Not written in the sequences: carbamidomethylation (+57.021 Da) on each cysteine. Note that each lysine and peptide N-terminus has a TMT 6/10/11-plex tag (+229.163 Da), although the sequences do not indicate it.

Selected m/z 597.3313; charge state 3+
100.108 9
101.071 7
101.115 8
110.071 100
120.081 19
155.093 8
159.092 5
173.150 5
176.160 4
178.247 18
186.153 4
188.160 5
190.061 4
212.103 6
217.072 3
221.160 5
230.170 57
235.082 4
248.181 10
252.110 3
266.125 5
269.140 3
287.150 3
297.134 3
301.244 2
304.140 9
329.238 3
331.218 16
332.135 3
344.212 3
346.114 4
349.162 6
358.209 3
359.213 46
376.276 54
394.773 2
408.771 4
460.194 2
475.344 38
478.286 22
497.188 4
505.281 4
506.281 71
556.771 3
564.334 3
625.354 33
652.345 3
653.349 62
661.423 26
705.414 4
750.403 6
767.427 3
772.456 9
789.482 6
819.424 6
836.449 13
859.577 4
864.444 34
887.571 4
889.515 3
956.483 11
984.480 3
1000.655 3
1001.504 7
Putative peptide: EFFPNHQWVK (99%)
Formula: C81[13C]8H126N18[15N]2O19 | Calculated mass: 1788.9717 Da | Cleavages seen: 9 of 9 | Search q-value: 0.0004 | From protein: Tyrosine-protein phosphatase non-receptor type 1 (PTPN1, P18031) | Residues: 326-335 | Precursor neutral mass: 1788.972 Da | Order taken from the database: none
Peaks accounted for:
mz,ion
376.276,y1
475.344,y2
661.423,y3
331.218,y3^2+
789.482,y4
359.213,b1
506.281,b2
653.349,b3
750.403,b4
864.444,b5
1001.504,b6
772.456,y4-NH3
984.480,b6-NH3
556.771,b7-NH3^2+
478.286,a2
625.354,a3
836.449,a5
212.103,internal-PN
252.110,internal-NH
266.125,internal-HQ
349.162,internal-PNH
101.071,Q immonium
110.071,H immonium
120.081,F immonium
159.092,W immonium
230.170,whole tag

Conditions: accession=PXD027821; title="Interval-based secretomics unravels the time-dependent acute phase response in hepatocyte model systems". Taxon: Homo sapiens. Sample details: material: secretome (cell culture supernatant). The digestion used trypsin. Mass spectrometer: Q Exactive.